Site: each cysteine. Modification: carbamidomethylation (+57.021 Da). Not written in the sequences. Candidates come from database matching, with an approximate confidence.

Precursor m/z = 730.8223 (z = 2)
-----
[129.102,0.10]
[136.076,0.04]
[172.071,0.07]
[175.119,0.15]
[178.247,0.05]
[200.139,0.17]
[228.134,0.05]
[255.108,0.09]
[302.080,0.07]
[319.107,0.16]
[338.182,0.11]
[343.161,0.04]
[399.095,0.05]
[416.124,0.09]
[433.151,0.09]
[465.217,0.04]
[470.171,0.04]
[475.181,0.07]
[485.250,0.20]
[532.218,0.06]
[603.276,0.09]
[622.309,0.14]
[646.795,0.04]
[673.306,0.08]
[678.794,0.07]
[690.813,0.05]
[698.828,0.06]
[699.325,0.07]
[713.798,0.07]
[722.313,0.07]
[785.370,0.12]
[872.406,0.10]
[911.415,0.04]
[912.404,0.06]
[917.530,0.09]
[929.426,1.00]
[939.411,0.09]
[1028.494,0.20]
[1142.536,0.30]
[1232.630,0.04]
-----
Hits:
#1 NGM[Oxidation]NVGSYHFYR | confident, 99%
Mass error: -0.2 ppm; Intensity explained: 73%; Backbone bonds with an ion: 10 of 11; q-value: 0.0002; Neutral mass: 1459.630 Da; Stretches of unproven order: N1-G2
Assigned peaks: [(929.43, "y7"), (1142.54, "y9"), (1028.49, "y8"), (485.25, "y3"), (319.11, "b3"), (175.12, "y1"), (622.31, "y4"), (785.37, "y5"), (338.18, "y2"), (872.41, "y6"), (416.12, "b4-NH3"), (255.11, "b3-CH4SO"), (433.15, "b4"), (302.08, "b3-NH3"), (722.31, "precursor-NH3²⁺"), (172.07, "b2"), (699.33, "precursor-CH4SO²⁺ 13C"), (698.83, "precursor-CH4SO²⁺"), (532.22, "b5"), (912.40, "y7-NH3"), (136.08, "Y immonium"), (911.42, "y7-H2O"), (465.22, "y7²⁺")]

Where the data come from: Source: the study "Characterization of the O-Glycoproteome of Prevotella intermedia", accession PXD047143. The sample derives from Prevotella intermedia ATCC 25611 = DSM 20706. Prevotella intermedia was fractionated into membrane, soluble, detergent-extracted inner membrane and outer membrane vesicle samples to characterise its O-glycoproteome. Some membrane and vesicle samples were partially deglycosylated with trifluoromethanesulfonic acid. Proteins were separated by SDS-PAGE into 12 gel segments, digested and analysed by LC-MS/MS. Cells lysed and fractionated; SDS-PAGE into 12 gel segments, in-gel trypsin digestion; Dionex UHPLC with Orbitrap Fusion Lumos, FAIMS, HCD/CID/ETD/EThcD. Digestion enzyme: trypsin. The data come from Orbitrap Fusion Lumos.